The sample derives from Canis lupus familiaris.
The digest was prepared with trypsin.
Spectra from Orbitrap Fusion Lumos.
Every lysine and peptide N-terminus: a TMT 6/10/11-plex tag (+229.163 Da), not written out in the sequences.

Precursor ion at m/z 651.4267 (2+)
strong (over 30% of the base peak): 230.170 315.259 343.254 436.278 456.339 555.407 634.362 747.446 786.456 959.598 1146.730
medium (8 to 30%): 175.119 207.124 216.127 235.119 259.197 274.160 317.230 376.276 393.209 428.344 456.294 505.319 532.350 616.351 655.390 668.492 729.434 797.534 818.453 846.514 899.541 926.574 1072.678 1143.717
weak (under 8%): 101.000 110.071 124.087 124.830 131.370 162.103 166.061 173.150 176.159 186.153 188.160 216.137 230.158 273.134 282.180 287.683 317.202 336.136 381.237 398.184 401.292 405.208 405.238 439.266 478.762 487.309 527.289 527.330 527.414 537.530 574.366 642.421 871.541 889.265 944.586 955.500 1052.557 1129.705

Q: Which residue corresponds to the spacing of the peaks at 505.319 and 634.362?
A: The gap equals 129.043 and corresponds to glutamate (E), which has a residue mass of 129.043.

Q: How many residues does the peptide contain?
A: 7 residues.

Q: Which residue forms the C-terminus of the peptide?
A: Residue: lysine (K).

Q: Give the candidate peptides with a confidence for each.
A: LIVIEEK
Assignment confidence: 99%

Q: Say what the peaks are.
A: tag ion = 230.170; a1 = 315.259; b1 = 343.254; y1 = 376.276; a2 = 428.344; b2 = 456.339; y2-H2O = 487.309; y2 = 505.319; a3 = 527.414; b3 = 555.407; y3-H2O = 616.351; y3 = 634.362; precursor-H2O++ = 642.421; b4 = 668.492; y4-H2O = 729.434; y4 = 747.446; b5 = 797.534; y5 = 846.514; b6 = 926.574; y6 = 959.598

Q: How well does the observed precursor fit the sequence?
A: A theoretical m/z of 651.4259 puts the error at +1.3 ppm.

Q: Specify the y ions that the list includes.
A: y1, y2, y3, y4, y5 and y6.

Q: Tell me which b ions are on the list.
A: b1, b2, b3, b4, b5 and b6.

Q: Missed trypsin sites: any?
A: Zero missed sites.